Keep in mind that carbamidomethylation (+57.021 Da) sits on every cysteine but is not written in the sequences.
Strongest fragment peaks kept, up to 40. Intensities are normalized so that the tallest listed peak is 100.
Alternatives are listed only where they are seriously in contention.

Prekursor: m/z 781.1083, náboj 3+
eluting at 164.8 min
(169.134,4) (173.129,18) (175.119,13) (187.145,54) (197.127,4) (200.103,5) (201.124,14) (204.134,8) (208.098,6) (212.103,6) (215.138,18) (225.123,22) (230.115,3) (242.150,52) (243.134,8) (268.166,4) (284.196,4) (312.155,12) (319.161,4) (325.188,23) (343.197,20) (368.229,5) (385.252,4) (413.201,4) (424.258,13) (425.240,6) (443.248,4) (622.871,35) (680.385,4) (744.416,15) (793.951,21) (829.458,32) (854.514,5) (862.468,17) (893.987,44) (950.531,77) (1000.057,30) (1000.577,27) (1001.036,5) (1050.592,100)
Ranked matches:
* LQTVLEAVQDLLRPHGWPLR [99%]
PTMs: none; Formula: C107H173N31O28; Monoisotopic mass: 2340.3066 Da; Precursor mass error: -1.5 ppm; Share of listed intensity explained: 76%; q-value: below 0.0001; Protein: Beta-parvin (Parvb, Q9ES46); Location: 150-169; Organism: Mus musculus; Neutral mass: 2340.303 Da
Identified fragments:
m/z 175.119: y1
m/z 385.252: y3
m/z 862.468: y7
m/z 622.871: y10²⁺
m/z 680.385: y11²⁺
m/z 744.416: y12²⁺
m/z 793.951: y13²⁺
m/z 893.987: y15²⁺
m/z 950.531: y16²⁺
m/z 1000.057: y17²⁺
m/z 1050.592: y18²⁺
m/z 242.150: b2
m/z 343.197: b3
m/z 368.229: y3-NH3
m/z 225.123: b2-NH3
m/z 325.188: b3-H2O
m/z 424.258: b4-H2O
m/z 425.240: b4-NH3
m/z 173.129: int. TV-CO
m/z 201.124: int. TV
m/z 212.103: int. QT-H2O
m/z 215.138: int. LE-CO
m/z 230.115: int. QT
m/z 243.134: int. LE
m/z 443.248: int. TVLE

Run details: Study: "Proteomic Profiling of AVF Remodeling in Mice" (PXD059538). In terms of species, the sample is from Mus musculus. The enzyme used for digestion was trypsin. The mass spectrometer was Q Exactive HF.